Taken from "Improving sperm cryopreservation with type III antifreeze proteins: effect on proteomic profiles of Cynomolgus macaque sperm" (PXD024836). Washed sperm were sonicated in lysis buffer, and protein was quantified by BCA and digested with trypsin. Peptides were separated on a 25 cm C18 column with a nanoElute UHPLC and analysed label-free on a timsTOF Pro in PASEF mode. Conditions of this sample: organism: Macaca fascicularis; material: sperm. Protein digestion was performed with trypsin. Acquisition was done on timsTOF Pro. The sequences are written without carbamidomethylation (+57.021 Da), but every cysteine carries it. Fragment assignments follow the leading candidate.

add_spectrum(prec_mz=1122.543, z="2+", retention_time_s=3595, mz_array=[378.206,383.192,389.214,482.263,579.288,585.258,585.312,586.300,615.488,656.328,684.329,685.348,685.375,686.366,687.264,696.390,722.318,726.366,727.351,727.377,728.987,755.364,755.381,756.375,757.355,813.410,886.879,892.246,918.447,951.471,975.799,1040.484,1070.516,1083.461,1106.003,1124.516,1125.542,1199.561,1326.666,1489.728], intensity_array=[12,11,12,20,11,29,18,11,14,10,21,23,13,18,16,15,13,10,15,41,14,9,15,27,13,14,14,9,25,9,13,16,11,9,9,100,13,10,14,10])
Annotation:
685.375	y7
813.410	y8 +Q
1326.666	y13
1489.728	y14 +Y
482.263	b5
684.329	b7 +MA
755.381	b8 +A
918.447	b9 +Y
727.377	a8
First choice: VPDGIMAAYPATMLQPAASPSR
Match confidence: high, 90%
Modified residues: none
Elemental formula: C98H158N26O30S2
Calculated monoisotopic mass: 2243.1079 Da
Backbone bonds with an ion: 6 of 21
Precursor neutral mass: 2243.071 Da
Order not shown by the fragments: V1-I5, M6-A7, P10-L14, P16-R22